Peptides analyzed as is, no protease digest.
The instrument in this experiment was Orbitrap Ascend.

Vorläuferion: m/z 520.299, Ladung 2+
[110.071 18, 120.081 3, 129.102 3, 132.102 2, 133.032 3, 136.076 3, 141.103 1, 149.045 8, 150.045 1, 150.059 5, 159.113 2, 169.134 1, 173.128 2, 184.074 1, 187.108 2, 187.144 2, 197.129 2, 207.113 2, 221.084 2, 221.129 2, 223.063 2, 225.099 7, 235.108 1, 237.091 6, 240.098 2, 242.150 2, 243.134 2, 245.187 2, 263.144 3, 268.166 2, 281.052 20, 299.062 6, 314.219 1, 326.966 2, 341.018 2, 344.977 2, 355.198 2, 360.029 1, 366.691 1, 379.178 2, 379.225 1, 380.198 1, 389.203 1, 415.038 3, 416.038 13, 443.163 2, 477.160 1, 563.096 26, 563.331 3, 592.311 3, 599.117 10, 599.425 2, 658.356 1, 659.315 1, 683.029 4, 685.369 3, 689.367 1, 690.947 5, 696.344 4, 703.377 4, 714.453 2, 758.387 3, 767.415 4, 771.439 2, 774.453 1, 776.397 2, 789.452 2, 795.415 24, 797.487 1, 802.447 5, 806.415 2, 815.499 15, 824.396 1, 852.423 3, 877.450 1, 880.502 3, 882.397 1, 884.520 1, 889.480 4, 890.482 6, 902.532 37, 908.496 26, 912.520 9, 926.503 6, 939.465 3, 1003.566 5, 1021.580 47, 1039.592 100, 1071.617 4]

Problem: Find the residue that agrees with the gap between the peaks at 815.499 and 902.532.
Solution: The spacing comes out at 87.033. That corresponds to serine (S), residue mass 87.032.

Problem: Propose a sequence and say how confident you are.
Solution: HSTDRVVLI
Match confidence: very strong

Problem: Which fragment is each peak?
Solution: imm H = 110.071; y1 = 132.102; b2 = 225.099; y2 = 245.187; b7-H2O++ = 389.203; y5 = 599.425; b6 = 696.344; y6 = 714.453; a7 = 767.415; b7 = 795.415; y7-H2O = 797.487; y7 = 815.499; a8 = 880.502; y8-H2O = 884.520; b8-H2O = 890.482; y8 = 902.532; b8 = 908.496; precursor = 1039.592
Likely also present: VSYKNPSLM, 2+, precursor 519.77. Ions: y1 = 150.059; b2 = 187.108; y2 = 263.144; b5 = 592.311; b6 = 689.367; b7 = 776.397; b8 = 889.480; y8 = 939.465